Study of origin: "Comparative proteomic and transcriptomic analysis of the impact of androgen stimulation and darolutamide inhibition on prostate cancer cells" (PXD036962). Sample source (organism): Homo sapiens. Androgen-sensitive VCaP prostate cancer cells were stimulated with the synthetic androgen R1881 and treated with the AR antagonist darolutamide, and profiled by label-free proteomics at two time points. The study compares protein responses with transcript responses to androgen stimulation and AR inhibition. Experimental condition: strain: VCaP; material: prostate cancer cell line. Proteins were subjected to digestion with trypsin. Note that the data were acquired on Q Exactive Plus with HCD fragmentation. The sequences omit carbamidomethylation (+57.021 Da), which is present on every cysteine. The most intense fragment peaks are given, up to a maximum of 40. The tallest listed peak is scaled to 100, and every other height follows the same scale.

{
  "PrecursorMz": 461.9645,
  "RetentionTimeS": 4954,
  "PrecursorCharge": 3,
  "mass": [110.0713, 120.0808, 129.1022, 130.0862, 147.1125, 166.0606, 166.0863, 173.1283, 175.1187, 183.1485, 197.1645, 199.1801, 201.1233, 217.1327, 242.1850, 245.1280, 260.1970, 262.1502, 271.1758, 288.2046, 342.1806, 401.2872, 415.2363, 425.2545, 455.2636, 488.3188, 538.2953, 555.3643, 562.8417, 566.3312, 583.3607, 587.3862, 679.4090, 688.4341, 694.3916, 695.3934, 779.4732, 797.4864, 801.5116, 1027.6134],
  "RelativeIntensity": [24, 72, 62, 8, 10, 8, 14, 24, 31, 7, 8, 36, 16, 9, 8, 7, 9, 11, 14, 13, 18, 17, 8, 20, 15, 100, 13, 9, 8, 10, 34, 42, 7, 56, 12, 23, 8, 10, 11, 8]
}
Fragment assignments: imm. F at 120.0808, int TV-CO at 173.1283, y1 at 175.1187, int TV at 201.1233, int PF-CO at 217.1327, b2 at 242.1850, int PF at 245.1280, y2-NH3 at 271.1758, y2 at 288.2046, int PPF at 342.1806, y3 at 401.2872, int LPPF at 455.2636, y4 at 488.3188, a5 at 555.3643, y10-H2O++ at 562.8417, b5-NH3 at 566.3312, b5 at 583.3607, y5 at 587.3862, b6-NH3 at 679.4090, y6 at 688.4341, b7-H2O at 779.4732, b7 at 797.4864, y7 at 801.5116
Sequence: KLPPFLTVSLLR
Confidence: 0.99
Alternatives: -
PTMs: none
Elemental formula: C67H114N16O15
Calculated mass: 1382.8650 Da
Error: +4.8 ppm
Share of listed intensity explained: 65%
Cleavages seen: 8 of 11
Organism: Homo sapiens
Measured neutral mass: 1382.872 Da